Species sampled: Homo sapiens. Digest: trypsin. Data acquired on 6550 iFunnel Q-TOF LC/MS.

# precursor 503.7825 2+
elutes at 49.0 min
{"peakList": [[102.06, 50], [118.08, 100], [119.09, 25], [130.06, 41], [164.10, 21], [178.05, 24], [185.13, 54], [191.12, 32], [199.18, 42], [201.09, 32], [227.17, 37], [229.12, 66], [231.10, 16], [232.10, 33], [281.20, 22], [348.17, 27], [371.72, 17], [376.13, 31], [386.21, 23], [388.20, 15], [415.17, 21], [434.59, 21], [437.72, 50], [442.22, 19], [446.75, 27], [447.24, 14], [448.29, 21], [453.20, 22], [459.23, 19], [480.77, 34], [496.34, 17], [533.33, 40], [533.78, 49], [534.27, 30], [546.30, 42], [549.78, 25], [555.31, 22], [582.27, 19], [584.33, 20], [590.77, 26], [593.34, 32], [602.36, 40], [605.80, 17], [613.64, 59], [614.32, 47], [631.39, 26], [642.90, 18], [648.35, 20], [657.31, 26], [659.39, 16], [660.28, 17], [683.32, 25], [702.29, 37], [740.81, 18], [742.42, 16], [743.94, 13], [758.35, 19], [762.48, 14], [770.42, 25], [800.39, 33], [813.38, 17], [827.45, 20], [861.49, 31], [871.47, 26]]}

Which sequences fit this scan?
LLFWVTEV, probability 99%

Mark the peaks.
118.08 -> y1, 199.18 -> a2, 227.17 -> b2, 229.12 -> y2-H2O, 348.17 -> y3, 447.24 -> y4, 659.39 -> b5, 742.42 -> b6-H2O

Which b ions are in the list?
b2 and b5.